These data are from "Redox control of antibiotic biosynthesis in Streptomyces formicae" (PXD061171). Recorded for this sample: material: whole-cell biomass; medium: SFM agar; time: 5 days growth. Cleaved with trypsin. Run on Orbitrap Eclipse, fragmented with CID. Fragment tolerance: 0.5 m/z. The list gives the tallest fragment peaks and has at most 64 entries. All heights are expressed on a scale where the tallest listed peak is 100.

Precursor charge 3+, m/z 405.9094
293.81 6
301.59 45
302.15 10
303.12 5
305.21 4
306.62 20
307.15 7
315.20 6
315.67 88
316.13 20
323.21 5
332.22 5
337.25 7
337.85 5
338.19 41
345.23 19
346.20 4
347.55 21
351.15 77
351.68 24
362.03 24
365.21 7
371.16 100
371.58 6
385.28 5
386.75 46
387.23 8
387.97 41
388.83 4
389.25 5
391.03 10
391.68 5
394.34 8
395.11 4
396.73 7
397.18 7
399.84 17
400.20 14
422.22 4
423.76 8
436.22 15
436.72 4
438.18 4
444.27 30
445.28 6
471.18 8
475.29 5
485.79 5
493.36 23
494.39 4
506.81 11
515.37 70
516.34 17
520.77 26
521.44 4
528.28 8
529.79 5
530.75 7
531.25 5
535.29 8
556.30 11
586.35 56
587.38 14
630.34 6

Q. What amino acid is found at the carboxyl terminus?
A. Arginine (R)

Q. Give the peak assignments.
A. 315.67 (b3++), 351.15 (b4++), 515.37 (y5+), 586.35 (y6+), 386.75 (b5++), 444.27 (y4+), 493.36 (b2+), 345.23 (y3+), 516.34 (y5+ isotope), 436.22 (b6++), 587.38 (y6+ isotope), 400.20 (p-H2O+++), 445.28 (y4+ isotope), 630.34 (b3+), 475.29 (b2-H2O+), 494.39 (b2+ isotope)

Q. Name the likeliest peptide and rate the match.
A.
#1 (+304.21)-TSHAAVVAR [very strong]